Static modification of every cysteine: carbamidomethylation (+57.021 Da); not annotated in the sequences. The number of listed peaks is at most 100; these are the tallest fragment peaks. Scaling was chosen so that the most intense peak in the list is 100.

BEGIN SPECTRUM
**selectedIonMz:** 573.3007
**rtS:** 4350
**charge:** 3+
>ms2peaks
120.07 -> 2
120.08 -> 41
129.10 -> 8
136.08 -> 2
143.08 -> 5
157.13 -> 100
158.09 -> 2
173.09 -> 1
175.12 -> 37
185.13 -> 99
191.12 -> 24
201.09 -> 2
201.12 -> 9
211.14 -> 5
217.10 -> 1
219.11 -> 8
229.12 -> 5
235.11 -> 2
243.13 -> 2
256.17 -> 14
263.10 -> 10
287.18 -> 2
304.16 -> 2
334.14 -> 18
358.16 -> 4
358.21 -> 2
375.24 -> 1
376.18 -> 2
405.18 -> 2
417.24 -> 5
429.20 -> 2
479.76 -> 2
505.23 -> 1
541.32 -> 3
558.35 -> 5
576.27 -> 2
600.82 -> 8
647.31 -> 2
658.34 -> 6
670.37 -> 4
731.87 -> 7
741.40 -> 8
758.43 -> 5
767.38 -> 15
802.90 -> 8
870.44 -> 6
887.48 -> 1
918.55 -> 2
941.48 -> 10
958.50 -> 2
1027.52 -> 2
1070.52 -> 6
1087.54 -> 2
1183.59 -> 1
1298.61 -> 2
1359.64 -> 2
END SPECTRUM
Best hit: LAAEKQWLM(+15.99)DLLDR
ID confidence: strong
Elemental formula: C76H124N20O23S
Calculated mass: 1716.8869 Da
Error: -3.8 ppm
Matched intensity: 60%
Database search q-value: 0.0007
Measured neutral mass: 1716.880 Da
Annotated peaks:
175.12,y1+
731.87,y11++
767.38,y12++
802.90,y13++
185.13,b2+
256.17,b3+
1087.54,b9+
658.34,b11++
158.09,y1-NH3+
1070.52,b9-NH3+
157.13,a2+
143.08,internal AA
173.09,internal AE-CO
201.09,internal AE
201.12,internal DL-CO
229.12,internal DL

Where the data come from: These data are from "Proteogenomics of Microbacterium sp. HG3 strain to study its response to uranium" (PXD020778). Derived from Microbacterium sp. Experimental condition: strain: HG3. The protease used was trypsin. Source instrument: Q Exactive HF.